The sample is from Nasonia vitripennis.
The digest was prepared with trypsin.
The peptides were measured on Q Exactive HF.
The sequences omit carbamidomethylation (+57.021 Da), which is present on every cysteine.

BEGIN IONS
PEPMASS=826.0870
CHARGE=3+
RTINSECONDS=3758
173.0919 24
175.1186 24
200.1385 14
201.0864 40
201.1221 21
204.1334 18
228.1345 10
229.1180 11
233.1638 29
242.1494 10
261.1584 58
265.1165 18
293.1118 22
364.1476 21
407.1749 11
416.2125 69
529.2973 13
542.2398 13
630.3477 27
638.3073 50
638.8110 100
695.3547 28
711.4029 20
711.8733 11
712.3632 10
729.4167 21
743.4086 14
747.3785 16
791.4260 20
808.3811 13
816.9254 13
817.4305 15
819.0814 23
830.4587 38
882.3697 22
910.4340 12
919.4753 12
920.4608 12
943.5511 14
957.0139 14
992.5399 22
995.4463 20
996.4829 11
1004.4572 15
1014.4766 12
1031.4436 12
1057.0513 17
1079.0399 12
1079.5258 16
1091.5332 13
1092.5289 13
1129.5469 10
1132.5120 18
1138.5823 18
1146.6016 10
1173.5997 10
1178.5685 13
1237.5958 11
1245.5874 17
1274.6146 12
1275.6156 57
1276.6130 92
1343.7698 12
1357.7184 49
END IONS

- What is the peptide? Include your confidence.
  #1 AEYEADLQAKPSTEITVTLPDGK [99%]

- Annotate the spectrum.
  173.0919 -> a2; 201.0864 -> b2; 204.1334 -> y2; 364.1476 -> b3; 416.2125 -> y4; 529.2973 -> y5; 630.3477 -> y6; 711.4029 -> y7-H2O; 729.4167 -> y7; 743.4086 -> y14 2+; 830.4587 -> y8; 943.5511 -> y9; 957.0139 -> y18 2+; 992.5399 -> y19 2+; 1057.0513 -> y20 2+; 1138.5823 -> y21 2+; 1357.7184 -> y13